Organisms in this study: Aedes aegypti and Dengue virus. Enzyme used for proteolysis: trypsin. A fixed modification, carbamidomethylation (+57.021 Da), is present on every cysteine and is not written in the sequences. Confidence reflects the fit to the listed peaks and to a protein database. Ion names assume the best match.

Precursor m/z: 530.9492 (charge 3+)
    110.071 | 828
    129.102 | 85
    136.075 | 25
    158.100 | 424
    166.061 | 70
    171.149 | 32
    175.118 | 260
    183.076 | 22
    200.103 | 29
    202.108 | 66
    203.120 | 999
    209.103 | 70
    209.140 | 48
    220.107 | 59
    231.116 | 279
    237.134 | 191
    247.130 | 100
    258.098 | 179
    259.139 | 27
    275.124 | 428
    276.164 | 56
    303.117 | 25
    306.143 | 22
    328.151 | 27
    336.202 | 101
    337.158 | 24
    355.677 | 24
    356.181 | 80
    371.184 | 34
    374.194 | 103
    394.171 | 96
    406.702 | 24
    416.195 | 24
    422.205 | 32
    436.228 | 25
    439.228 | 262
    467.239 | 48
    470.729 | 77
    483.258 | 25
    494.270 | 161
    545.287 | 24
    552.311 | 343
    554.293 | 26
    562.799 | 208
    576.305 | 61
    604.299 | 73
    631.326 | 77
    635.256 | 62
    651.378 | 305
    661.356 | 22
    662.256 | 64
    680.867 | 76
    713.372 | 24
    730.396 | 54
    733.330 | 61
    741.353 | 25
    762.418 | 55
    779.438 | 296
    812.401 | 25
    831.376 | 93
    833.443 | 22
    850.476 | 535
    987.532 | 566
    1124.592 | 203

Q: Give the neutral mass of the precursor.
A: Subtract 1.00728 from the m/z and multiply the result by 3: 1589.826 Da.

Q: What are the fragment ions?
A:
- 175.118: y1
- 276.164: y2
- 439.228: y3
- 552.311: y4
- 651.378: y5
- 779.438: y6
- 850.476: y7
- 987.532: y8
- 494.270: y8^2
- 1124.592: y9
- 562.799: y9^2
- 631.326: y10^2
- 680.867: y11^2
- 730.396: y12^2
- 231.116: b2
- 467.239: b4
- 604.299: b5
- 741.353: b6
- 371.184: b6^2
- 812.401: b7
- 406.702: b7^2
- 470.729: b8^2
- 259.139: y2-NH3
- 422.205: y3-NH3
- 762.418: y6-NH3
- 833.443: y7-NH3
- 203.120: a2
- 576.305: a5
- 200.103: internal AQ
- 209.103: internal HA
- 209.140: internal VH-CO
- 237.134: internal VH
- 247.130: internal HH-CO
- 275.124: internal HH
- 336.202: internal VVH
- 337.158: internal HAQ
- 374.194: internal VHH
- 436.228: internal HAQV
- 110.071: H immonium
- 136.075: Y immonium

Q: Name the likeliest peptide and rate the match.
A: MVVHHHAQVIYTR - 99%

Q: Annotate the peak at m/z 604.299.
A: Ion: b5. m/z: 604.299. Corresponds to the first 5 residues (MVVHH), charge 1+.

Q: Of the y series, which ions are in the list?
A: y1, y2, y3, y4, y5, y6, y7, y8, y9, y10, y11 and y12.

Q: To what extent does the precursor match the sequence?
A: The theoretical value, m/z 530.9489, yields a relative error of +0.5 ppm.

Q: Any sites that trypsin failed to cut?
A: There are none.